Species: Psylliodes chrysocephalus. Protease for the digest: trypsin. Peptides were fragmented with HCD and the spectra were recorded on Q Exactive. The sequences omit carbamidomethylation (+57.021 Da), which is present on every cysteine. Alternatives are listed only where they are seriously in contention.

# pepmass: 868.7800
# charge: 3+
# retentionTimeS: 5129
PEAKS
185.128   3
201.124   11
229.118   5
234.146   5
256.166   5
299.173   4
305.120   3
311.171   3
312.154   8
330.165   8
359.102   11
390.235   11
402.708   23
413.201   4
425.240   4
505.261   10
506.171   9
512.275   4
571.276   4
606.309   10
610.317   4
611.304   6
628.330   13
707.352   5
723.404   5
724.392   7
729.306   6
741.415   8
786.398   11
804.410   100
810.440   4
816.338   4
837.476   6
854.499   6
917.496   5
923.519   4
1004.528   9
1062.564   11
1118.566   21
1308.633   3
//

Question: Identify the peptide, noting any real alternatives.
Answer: DLTLNALISLGGSDTESIPTTN(deam)GVSK - very high

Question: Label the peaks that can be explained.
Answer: internal AL = 185.128, a2 = 201.124, b2 = 229.118, y2 = 234.146, internal LNA = 299.173, b3-H2O = 312.154, b3 = 330.165, y4 = 390.235, y8++ = 402.708, b4-H2O = 425.240, y5 = 505.261, internal PTTN(deam)GV = 571.276, y6 = 606.309, b6-H2O = 610.317, b6-NH3 = 611.304, b6 = 628.330, y7 = 707.352, b7-H2O = 723.404, b7-NH3 = 724.392, b7 = 741.415, y8-H2O = 786.398, y8 = 804.410, b8-NH3 = 837.476, b8 = 854.499, y9 = 917.496, b9-H2O = 923.519, y10 = 1004.528

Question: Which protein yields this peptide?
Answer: Fatty acid synthase (PSYICH_LOCUS3221, A0A9P0G9W7), residues 2011 to 2036.

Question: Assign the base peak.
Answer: You are looking at y8 at m/z 804.410, which corresponds to the last 8 residues (PTTNGVSK), charge 1+.